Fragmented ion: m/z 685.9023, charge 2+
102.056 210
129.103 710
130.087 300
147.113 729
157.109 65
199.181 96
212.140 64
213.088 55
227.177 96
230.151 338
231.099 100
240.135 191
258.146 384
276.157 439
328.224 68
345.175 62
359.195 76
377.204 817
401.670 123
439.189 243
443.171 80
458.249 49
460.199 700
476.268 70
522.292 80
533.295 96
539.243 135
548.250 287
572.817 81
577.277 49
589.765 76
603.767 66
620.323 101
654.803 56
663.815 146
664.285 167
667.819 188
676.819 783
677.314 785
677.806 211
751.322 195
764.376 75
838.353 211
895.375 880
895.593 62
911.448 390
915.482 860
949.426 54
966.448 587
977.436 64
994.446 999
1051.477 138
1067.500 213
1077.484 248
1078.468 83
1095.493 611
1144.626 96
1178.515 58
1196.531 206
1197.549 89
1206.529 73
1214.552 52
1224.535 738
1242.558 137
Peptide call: LLTKPGALTAEEK [99%]
Formula: C61H107N15O20 | Mass error: +6.1 ppm | Observed mass: 1369.790 Da | Order taken from the database: P5-E11
Fragment ions: E immonium = 102.056 | y1-H2O = 129.103 | y1-NH3 = 130.087 | y1 = 147.113 | a2 = 199.181 | b2 = 227.177 | y2-H2O = 258.146 | y2 = 276.157 | b3 = 328.224 | y9^2+ = 458.249 | y10^2+ = 522.292 | y11^2+ = 572.817 | y9 = 915.482 | y11 = 1144.626
Likely also present: RGMDFGSSGVTEK (2+), giving b3 = 345.175 | y3 = 377.204 | b4 = 460.199 | y5 = 533.295 | y6 = 620.323 | b7 = 751.322 | b8 = 838.353 | b9 = 895.375 | y9 = 911.448 | b10 = 994.446 | b11 = 1095.493 | b12 = 1224.535

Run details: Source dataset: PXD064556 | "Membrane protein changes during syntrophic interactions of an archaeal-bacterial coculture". The study's record names Nitratidesulfovibrio vulgaris str. Hildenborough and Methanococcus maripaludis S2. Sample details: material: whole cells; medium: CCMA medium, anaerobic, 37 °C; time: stationary phase. Proteins were cut into peptides with trypsin. Fragmentation was carried out by HCD, with Orbitrap Exploris 480 as the instrument.